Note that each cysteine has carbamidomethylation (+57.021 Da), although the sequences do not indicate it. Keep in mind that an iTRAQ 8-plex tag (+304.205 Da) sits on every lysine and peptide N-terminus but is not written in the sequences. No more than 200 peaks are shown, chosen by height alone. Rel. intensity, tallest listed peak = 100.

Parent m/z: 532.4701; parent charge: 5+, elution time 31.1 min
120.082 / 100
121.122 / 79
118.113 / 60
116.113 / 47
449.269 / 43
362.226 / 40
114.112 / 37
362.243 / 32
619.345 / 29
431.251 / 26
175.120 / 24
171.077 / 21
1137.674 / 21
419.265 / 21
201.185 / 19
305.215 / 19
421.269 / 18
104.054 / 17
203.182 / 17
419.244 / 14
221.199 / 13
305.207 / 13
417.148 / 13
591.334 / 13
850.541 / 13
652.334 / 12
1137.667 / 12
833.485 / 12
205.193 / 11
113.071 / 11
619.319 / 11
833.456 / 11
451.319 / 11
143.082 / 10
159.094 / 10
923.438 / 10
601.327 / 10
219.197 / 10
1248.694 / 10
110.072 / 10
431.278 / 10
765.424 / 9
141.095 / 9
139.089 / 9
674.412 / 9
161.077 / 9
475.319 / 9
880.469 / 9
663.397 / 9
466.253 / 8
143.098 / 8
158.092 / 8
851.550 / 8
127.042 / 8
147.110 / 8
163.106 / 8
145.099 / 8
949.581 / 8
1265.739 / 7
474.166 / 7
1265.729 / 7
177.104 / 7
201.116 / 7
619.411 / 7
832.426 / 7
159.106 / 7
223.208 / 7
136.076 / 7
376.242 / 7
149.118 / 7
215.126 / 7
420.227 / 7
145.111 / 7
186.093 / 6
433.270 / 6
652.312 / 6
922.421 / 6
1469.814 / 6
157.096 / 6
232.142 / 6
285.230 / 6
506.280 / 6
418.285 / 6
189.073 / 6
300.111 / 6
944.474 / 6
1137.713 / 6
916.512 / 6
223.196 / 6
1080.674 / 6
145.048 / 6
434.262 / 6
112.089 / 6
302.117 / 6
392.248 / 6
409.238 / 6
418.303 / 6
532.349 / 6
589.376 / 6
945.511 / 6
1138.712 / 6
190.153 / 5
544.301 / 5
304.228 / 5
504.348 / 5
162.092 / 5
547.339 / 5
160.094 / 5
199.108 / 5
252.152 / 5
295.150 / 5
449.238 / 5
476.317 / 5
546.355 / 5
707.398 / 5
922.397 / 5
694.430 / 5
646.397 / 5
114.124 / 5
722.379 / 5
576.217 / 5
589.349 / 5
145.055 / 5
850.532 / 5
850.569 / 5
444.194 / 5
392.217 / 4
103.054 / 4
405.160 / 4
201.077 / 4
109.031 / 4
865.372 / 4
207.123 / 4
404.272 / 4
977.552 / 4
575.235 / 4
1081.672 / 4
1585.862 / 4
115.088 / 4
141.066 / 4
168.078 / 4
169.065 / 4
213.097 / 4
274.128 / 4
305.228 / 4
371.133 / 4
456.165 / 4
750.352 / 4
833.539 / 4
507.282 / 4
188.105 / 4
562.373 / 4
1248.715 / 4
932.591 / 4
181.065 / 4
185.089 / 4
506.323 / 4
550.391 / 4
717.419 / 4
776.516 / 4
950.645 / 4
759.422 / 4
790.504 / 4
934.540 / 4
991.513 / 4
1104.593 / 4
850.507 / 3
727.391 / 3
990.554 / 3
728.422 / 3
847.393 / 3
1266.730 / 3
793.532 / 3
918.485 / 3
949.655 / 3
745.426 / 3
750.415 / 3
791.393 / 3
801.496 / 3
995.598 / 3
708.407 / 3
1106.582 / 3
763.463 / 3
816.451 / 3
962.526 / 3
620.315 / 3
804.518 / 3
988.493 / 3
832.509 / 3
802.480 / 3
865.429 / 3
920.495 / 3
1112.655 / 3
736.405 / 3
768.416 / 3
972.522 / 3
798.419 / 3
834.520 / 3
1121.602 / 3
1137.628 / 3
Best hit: not identified

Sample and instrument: The material is from Felis catus. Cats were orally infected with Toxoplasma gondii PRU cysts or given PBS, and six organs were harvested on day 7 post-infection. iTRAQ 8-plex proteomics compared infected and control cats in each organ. Conditions of this sample: time: 7 days post-infection. Digested with trypsin. These spectra were measured on TripleTOF 5600.